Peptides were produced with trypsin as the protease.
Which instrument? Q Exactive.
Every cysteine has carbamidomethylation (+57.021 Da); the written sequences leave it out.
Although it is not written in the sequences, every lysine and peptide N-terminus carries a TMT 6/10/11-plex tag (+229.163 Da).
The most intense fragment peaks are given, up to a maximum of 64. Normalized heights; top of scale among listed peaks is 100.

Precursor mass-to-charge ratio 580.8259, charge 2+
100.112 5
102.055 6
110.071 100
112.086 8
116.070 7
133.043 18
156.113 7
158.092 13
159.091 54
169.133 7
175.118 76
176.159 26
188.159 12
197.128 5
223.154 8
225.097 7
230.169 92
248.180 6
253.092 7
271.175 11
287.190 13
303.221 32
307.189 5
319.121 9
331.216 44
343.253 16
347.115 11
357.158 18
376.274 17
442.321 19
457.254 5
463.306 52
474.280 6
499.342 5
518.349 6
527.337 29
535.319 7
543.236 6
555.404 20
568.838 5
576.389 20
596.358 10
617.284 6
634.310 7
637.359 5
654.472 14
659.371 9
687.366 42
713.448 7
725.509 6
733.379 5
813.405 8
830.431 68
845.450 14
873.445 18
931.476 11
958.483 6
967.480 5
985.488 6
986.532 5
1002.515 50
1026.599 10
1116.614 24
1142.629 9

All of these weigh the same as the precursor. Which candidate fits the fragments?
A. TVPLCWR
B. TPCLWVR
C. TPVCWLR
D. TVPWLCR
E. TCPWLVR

TPVCWLR, candidate C.

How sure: 0.99
What each peak is: 112.09 [immonium R-NH3]; 133.04 [immonium C(cam)]; 158.09 [y1-NH3]; 159.09 [immonium W]; 175.12 [y1]; 230.17 [whole tag]; 271.18 [y2-NH3]; 303.22 [a1]; 331.22 [b1]; 357.16 [internal PVC]; 457.25 [y3-NH3]; 474.28 [y3]; 499.34 [a3]; 527.34 [b3]; 543.24 [internal PVCW]; 617.28 [y4-NH3]; 634.31 [y4]; 659.37 [a4]; 687.37 [b4]; 733.38 [y5]; 813.41 [y6-NH3]; 830.43 [y6]; 845.45 [a5]; 873.45 [b5]; 986.53 [b6]